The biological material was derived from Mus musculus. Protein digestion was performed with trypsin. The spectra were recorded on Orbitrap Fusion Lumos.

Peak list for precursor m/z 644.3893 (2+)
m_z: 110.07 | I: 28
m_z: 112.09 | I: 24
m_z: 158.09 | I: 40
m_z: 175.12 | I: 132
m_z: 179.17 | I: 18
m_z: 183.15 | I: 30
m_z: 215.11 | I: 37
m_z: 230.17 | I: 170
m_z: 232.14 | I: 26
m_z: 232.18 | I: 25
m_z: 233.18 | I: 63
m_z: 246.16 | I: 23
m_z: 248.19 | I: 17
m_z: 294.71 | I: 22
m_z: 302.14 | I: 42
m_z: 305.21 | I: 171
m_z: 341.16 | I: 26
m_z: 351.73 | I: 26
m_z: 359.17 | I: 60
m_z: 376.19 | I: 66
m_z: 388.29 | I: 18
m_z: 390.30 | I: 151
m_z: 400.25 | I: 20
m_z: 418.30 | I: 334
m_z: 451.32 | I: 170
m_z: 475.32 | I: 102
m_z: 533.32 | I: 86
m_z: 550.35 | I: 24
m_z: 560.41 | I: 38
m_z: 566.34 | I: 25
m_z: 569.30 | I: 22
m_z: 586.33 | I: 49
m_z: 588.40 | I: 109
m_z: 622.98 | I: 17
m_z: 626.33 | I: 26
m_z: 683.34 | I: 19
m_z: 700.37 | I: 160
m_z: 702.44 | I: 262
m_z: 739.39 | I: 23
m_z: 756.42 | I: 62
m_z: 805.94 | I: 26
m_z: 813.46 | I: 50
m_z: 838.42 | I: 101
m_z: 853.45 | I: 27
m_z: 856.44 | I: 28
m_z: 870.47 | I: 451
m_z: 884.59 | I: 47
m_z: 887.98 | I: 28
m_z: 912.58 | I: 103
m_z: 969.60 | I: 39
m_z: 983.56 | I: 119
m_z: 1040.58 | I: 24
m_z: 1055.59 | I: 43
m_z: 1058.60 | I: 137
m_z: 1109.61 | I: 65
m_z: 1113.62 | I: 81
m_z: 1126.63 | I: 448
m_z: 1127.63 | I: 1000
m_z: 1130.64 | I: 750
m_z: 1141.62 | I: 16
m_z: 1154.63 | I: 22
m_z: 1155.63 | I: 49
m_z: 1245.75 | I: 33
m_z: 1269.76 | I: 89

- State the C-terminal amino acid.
  Arginine (R).

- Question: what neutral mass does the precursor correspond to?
  Evaluating 2 × (m/z − 1.00728) gives 1286.764 Da.

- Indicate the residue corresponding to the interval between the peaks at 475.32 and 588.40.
  Difference 113.08, in line with leucine or isoleucine (L/I) (residue mass 113.08).

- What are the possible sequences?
  - (tmtpro)-LGLGGPIGSGR 0.99

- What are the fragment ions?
  112.09 = imm(R-NH3), 158.09 = y1-NH3+, 175.12 = y1+, 215.11 = y2-NH3+, 232.14 = y2+, 302.14 = y3-NH3+, 305.21 = cleaved tag, 359.17 = y4-NH3+, 376.19 = y4+, 390.30 = a1+, 418.30 = b1+, 475.32 = b2+, 560.41 = a3+, 569.30 = y6-NH3+, 586.33 = y6+, 588.40 = b3+, 626.33 = y7-NH3+, 683.34 = y8-NH3+, 700.37 = y8+, 702.44 = b5+, 813.46 = y9+, 853.45 = y10-NH3+, 870.47 = y10+, 884.59 = a7+, 912.58 = b7+, 969.60 = b8+

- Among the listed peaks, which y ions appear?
  y1, y2, y4, y6, y8, y9 and y10.

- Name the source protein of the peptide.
  Epimerase family protein SDR39U1 (Sdr39u1, Q5M8N4), residues 177 to 187.